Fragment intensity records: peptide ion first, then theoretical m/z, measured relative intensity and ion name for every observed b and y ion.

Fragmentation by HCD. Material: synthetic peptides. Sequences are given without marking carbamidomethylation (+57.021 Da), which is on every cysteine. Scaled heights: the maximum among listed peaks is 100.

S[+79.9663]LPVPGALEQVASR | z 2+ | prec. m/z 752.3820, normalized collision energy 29
281.090 [1] b2
333.188 [2] y3
378.142 [4] b3
432.257 [1] y4
477.211 [2] b4
514.280 [77] y10²⁺
560.315 [2] y5
563.814 [1] y11²⁺
612.341 [13] y12²⁺
689.358 [4] y6
802.442 [5] y7
873.479 [4] y8
930.500 [4] y9
1027.553 [100] y10
1126.621 [9] y11
1223.674 [4] y12

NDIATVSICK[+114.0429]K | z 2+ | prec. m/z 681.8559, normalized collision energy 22
147.113 [7] y1
230.077 [32] b2
343.161 [65] b3
389.251 [4] y2
414.198 [28] b4
475.260 [2] y7²⁺
510.779 [3] y8²⁺
515.246 [14] b5
549.281 [21] y3
567.321 [23] y9²⁺
614.314 [9] b6
624.834 [18] y10²⁺
662.365 [17] y4
701.346 [5] b7
749.397 [86] y5
848.466 [37] y6
949.514 [68] y7
1020.551 [100] y8
1133.635 [10] y9
1216.599 [5] b10

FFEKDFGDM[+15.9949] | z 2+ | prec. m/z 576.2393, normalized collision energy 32
166.053 [100] y1
281.080 [22] y2
295.144 [32] b2
338.102 [18] y3
485.170 [19] y4
667.309 [24] b5
728.292 [36] y6
857.335 [83] y7
871.398 [8] b7
986.425 [30] b8
1004.403 [38] y8

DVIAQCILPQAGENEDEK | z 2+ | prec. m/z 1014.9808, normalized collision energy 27
147.113 [2] y1
215.103 [7] b2
276.155 [2] y2
328.187 [12] b3
391.182 [2] y3
399.224 [8] b4
520.225 [1] y4
527.282 [6] b5
634.268 [5] y5
687.313 [12] b6
763.310 [1] y6
800.397 [17] b7
815.872 [4] y14²⁺
820.332 [9] y7
851.391 [4] y15²⁺
891.369 [8] y8
907.933 [2] y16²⁺
913.481 [18] b8
1019.428 [2] y9
1116.480 [100] y10
1209.630 [2] b11
1229.564 [24] y11
1342.649 [7] y12
1502.679 [7] y13
1630.738 [1] y14